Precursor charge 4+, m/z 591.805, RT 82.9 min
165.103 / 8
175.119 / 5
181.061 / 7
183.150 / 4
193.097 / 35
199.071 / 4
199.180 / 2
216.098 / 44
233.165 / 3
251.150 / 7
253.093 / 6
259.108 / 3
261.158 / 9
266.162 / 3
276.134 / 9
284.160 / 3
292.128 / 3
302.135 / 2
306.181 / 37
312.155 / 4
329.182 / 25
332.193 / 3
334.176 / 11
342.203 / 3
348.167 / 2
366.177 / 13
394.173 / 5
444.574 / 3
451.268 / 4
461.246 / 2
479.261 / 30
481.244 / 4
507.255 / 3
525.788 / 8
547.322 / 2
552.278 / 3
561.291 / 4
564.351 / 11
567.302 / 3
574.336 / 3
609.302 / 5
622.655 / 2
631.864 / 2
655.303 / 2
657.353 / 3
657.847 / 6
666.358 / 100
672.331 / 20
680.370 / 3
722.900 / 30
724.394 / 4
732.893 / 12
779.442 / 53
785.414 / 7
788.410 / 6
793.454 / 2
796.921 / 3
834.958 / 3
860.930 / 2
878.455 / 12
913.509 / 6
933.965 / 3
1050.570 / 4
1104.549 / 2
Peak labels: 261.158: y2+, 332.193: y3+, 672.331: y6+, 785.414: y7+, 913.509: y8+, 1050.570: y9+, 525.788: y9++, 631.864: y11++, 732.893: y13++, 796.921: y14++, 878.455: y15++, 334.176: b2+, 481.244: b3+, 609.302: b4+, 655.303: y6-NH3+, 680.370: y12-H2O++, 788.410: y14-NH3++, 933.965: y16-NH3++, 193.097: a1+, 306.181: a2+, 302.135: SDV internal, 552.278: IFQY internal
Peptide call: [Carbamidomethyl]-YIFQYQSDVIHKIPNEANK, probability 70%; or something else, probability 30%
Precursor neutral mass: 2363.191 Da

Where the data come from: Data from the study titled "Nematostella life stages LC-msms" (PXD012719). Sample: Nematostella vectensis. The protease here was trypsin. Instrument: Q Exactive (fragmentation by HCD).